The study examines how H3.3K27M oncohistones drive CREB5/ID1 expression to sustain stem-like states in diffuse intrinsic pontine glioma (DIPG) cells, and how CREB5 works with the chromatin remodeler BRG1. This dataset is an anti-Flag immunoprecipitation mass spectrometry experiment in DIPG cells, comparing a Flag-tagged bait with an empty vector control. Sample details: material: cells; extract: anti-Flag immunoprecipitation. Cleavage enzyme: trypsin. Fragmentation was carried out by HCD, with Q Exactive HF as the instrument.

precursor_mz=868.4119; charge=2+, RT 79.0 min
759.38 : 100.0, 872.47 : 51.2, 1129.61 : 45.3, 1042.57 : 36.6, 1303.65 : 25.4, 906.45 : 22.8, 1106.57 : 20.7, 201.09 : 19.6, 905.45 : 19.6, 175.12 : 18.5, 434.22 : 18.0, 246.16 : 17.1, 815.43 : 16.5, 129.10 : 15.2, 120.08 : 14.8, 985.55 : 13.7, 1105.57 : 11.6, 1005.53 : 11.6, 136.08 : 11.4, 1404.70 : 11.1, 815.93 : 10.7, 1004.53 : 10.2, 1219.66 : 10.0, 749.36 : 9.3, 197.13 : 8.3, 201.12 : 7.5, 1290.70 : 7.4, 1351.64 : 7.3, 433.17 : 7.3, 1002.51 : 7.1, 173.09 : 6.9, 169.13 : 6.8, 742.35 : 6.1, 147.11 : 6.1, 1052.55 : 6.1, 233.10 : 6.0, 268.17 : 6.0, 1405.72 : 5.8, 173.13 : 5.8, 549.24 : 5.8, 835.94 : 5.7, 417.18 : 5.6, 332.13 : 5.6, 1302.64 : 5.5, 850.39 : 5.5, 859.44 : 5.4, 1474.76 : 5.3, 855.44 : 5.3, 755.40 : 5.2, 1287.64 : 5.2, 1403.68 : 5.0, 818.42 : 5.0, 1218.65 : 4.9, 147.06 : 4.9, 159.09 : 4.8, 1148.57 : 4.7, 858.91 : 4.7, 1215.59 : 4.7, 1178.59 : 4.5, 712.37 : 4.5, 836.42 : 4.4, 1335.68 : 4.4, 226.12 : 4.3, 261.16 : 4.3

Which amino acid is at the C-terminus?
Arginine (R)

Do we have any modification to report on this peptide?
Yes, it has propionamide on C5.

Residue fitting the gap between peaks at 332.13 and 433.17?
gap=101.04; residue=threonine (T); residue mass=101.05

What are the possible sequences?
{"AEMTC[Propionamide]SGILPIDQMR": "very likely"}

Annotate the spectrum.
175.12,y(1)
434.22,y(3)
549.24,y(4)
759.38,y(6)
872.47,y(7)
985.55,y(8)
1042.57,y(9)
1129.61,y(10)
1303.65,y(11)
1404.70,y(12)
201.09,b(2)
332.13,b(3)
433.17,b(4)
742.35,y(6)-NH3
855.44,y(7)-NH3
173.09,a(2)
233.10,MT internal

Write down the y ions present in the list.
y1, y3, y4, y6, y7, y8, y9, y10, y11 and y12.

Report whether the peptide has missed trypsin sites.
No.

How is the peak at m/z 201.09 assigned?
m/z 201.09 corresponds to b(2), i.e. the first 2 residues (AE), charge 1+.